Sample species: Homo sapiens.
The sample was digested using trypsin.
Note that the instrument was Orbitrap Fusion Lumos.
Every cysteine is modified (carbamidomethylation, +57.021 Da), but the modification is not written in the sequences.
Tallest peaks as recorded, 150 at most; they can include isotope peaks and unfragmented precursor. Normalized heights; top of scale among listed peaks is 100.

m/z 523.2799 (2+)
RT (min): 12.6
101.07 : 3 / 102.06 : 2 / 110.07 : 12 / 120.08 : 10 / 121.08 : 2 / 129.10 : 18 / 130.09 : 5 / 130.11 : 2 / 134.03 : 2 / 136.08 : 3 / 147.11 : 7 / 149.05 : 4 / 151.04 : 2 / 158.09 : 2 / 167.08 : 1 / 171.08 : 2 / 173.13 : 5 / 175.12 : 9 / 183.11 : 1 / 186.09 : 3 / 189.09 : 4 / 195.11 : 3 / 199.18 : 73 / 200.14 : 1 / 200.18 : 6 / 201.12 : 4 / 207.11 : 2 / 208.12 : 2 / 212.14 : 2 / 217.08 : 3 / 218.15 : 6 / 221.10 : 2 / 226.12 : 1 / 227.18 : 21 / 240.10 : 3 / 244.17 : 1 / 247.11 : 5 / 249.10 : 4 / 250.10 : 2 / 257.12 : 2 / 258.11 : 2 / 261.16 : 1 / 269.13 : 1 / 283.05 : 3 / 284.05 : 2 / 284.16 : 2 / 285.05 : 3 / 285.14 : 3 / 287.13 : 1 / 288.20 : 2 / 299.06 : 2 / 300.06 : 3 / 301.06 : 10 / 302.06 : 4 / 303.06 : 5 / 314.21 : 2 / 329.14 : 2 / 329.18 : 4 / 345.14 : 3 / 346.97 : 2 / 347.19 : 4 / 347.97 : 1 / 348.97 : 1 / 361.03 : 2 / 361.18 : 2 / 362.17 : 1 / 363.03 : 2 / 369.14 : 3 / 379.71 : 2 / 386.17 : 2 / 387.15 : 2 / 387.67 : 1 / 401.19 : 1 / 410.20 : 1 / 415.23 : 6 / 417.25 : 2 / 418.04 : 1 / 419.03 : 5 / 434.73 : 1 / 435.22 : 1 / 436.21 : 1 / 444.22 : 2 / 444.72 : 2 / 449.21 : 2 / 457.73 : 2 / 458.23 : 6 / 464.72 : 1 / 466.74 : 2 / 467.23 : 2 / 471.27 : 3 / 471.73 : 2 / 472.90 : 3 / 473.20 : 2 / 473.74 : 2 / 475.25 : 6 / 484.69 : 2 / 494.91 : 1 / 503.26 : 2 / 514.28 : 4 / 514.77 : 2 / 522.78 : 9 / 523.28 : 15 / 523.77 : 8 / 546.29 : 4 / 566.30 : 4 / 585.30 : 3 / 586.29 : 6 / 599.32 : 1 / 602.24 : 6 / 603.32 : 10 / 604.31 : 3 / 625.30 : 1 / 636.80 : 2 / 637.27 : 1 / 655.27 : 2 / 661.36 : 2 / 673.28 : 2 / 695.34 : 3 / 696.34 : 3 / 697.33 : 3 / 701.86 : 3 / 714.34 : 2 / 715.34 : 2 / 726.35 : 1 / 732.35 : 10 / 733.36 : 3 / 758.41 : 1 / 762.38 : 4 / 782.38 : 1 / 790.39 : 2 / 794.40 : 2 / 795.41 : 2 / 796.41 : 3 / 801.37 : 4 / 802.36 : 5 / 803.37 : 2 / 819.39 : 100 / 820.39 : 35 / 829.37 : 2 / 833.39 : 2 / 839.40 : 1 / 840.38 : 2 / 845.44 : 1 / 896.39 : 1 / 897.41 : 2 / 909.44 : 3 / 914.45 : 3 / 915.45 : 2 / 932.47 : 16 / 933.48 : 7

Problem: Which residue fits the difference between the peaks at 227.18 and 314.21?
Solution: Observed difference: 87.03. Matching residue: serine (S). Residue mass: 87.03.

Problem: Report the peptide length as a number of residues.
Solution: Peptide length = 9 residues.

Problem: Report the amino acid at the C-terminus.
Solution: Lysine [K].

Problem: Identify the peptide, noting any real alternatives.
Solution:
* LLSEQQEAK (confidence 99%)

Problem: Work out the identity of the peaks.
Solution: Q immonium at 101.07; E immonium at 102.06; y1-18 at 129.10; y1-17 at 130.09; y1-18 M+1 at 130.11; y1 at 147.11; int. SE-28 at 189.09; a2 at 199.18; y2-18 at 200.14; a2 M+1 at 200.18; y2-17 at 201.12; int. SE at 217.08; y2 at 218.15; b2 at 227.18; int. EQ-18 at 240.10; int. QQ at 257.12; int. EQ at 258.11; b3 at 314.21; int. QEA at 329.14; y3-18 at 329.18; int. SEQ at 345.14; y3 at 347.19; int. EQQ at 386.17; y7-18^2 at 401.19; y7^2 at 410.20; y8-18^2 at 457.73; y4-17 at 458.23; y8^2 at 466.74; int. SEQQ at 473.20; y4 at 475.25; p-18^2 at 514.28; p^2 at 523.28; y5-18 at 585.30; y5-17 at 586.29; y5 at 603.32; y6-18 at 714.34; y6 at 732.35; y6 M+1 at 733.36; y7-18 at 801.37; y7-17 at 802.36; y7 at 819.39; y7 M+1 at 820.39; y8-18 at 914.45; y8-18 M+1 at 915.45; y8 at 932.47; y8 M+1 at 933.48

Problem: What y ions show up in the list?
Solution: y1, y2, y3, y4, y5, y6, y7 and y8.

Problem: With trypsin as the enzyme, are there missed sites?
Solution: None.